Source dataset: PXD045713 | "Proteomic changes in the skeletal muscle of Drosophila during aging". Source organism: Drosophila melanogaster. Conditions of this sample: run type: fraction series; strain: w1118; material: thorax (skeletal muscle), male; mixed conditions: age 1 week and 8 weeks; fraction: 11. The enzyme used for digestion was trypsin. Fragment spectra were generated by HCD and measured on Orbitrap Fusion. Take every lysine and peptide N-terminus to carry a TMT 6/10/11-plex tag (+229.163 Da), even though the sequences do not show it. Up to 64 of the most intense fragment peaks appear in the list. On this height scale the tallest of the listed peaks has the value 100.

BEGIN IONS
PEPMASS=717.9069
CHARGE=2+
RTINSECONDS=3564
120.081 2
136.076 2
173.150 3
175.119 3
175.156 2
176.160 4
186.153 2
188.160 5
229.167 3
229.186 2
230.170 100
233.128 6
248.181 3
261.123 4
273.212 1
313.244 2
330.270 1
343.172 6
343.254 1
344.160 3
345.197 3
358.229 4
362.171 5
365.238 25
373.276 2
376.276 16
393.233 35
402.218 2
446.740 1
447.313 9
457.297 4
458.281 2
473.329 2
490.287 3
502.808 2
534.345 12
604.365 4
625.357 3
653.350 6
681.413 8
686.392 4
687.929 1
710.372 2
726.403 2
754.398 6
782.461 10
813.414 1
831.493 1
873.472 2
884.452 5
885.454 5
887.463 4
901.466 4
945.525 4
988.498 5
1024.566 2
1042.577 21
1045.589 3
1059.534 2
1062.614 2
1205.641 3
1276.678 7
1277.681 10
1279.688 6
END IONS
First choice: YPYTFSAK
Conf.: firm
PTMs: only the fixed ones
Elemental formula: C64[13C]8H105N11[15N]2O17
Mass error: +2.2 ppm
Cleavages seen: 7 of 7
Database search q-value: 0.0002
Measured neutral mass: 1433.799 Da
Residues whose order the peaks leave open: none
Peak identities: 376.28 = y1; 447.31 = y2; 534.35 = y3; 681.41 = y4; 782.46 = y5; 945.53 = y6; 1042.58 = y7; 393.23 = b1; 490.29 = b2; 653.35 = b3; 754.40 = b4; 901.47 = b5; 988.50 = b6; 1059.53 = b7; 1024.57 = y7-18; 365.24 = a1; 625.36 = a3; 726.40 = a4; 873.47 = a5; 233.13 = internal PY-28; 261.12 = internal PY; 344.16 = internal PYT-18; 362.17 = internal PYT; 120.08 = immonium F; 136.08 = immonium Y; 230.17 = intact tag